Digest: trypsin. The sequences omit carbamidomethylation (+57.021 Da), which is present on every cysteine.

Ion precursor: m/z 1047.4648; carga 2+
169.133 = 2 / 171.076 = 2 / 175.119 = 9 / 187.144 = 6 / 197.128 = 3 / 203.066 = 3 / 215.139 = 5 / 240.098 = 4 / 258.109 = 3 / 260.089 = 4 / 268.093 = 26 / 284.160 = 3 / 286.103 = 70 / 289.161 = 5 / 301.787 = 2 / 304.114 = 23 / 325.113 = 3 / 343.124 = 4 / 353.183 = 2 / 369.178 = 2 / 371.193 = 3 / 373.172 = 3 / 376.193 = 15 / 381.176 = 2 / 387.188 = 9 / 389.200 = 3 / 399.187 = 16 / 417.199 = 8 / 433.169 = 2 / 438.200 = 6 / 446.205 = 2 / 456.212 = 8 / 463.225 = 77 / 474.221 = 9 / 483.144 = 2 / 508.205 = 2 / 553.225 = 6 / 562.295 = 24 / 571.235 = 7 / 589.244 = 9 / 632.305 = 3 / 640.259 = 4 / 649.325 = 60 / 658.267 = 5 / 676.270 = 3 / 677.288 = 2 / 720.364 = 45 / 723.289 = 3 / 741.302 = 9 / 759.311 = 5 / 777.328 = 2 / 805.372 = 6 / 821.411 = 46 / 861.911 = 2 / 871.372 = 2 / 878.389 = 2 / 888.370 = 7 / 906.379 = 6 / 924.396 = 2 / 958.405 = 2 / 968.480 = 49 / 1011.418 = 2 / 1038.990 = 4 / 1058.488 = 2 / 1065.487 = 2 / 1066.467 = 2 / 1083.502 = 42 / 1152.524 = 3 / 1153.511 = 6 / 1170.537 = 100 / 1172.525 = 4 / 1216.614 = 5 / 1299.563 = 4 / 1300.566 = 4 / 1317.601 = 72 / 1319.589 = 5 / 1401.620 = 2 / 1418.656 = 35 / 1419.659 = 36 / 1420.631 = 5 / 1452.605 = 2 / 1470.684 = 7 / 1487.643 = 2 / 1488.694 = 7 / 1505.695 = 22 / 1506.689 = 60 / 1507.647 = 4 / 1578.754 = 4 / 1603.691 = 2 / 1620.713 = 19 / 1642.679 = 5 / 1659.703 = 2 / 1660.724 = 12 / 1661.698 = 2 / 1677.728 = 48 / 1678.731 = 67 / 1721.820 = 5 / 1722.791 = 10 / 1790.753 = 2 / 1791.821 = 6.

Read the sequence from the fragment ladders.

With a charge of 2+, the precursor at m/z 1047.4648 amounts to 2092.915 Da as a neutral molecule.

y ions in order from the C-terminus, measured from water plus a proton (19.018):
y1 175.119: +156.101 = R
y2 289.161: +114.042 = N
y3 376.193: +87.032 = S
y4 463.225: +87.032 = S
y5 562.295: +99.070 = V
y6 649.325: +87.030 = S
y7 720.364: +71.039 = A
y8 821.411: +101.047 = T
y9 968.480: +147.069 = F
y10 1083.502: +115.022 = D
y11 1170.537: +87.035 = S
y12 1317.601: +147.064 = F
y13 1418.656: +101.055 = T
y14 1505.695: +87.039 = S
y15 1620.713: +115.018 = D
y16 1677.728: +57.015 = G
From the final y ion to the full peptide (MH+): 416.19 = an unread stretch

Series: b; read from: N-terminus; start: a proton (1.007):
b2 203.066: +202.059 = a mass that would fit A + M, or D + S
b3 304.114: +101.048 = T
b4 417.199: +113.085 = L/I
b5 474.221: +57.022 = G
b6 589.244: +115.023 = D
b8 777.328: +188.084 = a mass that would fit S + T
b9 924.396: +147.068 = F
b10 1011.418: +87.022 = S

Reading, N- to C-terminus: [202.059]TLGDSTFSDFTASVSSNR (unresolved stretches are given as masses). L is written for L/I.

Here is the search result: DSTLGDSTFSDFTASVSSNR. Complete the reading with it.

- DS: calculated 202.059, observed 202.059
The peptide's calculated mass is 2092.919 Da.

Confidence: very high, 99%
Peak identities: 175.119: y1, 187.144: TL-CO internal, 197.128: TL-H2O internal, 203.066: b2, 215.139: TL internal, 260.089: GDS internal, 286.103: b3-H2O, 289.161: y2, 304.114: b3, 373.172: LGDS internal, 376.193: y3, 387.188: TLGD internal, 389.200: a4, 399.187: b4-H2O, 417.199: b4, 456.212: b5-H2O, 463.225: y4, 474.221: b5, 562.295: y5, 571.235: b6-H2O, 589.244: b6, 632.305: y6-NH3, 649.325: y6, 658.267: b7-H2O, 720.364: y7, 759.311: b8-H2O, 777.328: b8, 821.411: y8, 906.379: b9-H2O, 924.396: b9, 968.480: y9, 1011.418: b10, 1065.487: y10-H2O, 1083.502: y10, 1152.524: y11-H2O, 1153.511: y11-NH3, 1170.537: y11, 1317.601: y12, 1401.620: y13-NH3, 1418.656: y13, 1419.659: y13 iso1, 1505.695: y14, 1603.691: y15-NH3, 1620.713: y15, 1677.728: y16, 1678.731: y16 iso1